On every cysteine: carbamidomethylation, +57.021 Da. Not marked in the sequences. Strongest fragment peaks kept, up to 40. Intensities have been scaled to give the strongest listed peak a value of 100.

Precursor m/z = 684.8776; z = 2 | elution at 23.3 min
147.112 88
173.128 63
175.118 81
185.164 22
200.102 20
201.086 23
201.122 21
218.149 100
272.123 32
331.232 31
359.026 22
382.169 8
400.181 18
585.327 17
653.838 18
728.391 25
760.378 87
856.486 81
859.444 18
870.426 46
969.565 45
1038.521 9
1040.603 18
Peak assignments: y1 = 147.112 | b3 = 200.102 | internal AQ[+0.9840] = 201.086 | y2-NH3 = 201.122 | y2 = 218.149 | internal AAQ[+0.9840] = 272.123 | y3 = 331.232 | b5-H2O = 382.169 | b5 = 400.181 | y11(2+) = 585.327 | y7 = 728.391 | y8 = 856.486 | b9 = 870.426 | y9 = 969.565 | b11 = 1038.521 | y10 = 1040.603
Putative peptide: GAAQ[+0.9840]ALKDNPALAK, probability 0.98
Chemical formula: C59H101N17O20
Precursor mass error: -0.2 ppm
Bond coverage: 9 of 13
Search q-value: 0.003
Order not fixed by the main ion series: G1-A3, D8-N9, P10-A11

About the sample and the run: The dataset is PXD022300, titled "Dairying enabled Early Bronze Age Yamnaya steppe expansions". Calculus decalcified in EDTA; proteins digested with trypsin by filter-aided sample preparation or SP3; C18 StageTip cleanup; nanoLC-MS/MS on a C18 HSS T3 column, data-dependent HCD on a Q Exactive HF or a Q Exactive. Conditions of this sample: organism: Homo sapiens; material: dental calculus (ancient). Enzyme used for proteolysis: trypsin. Note that the instrument was Q Exactive HF.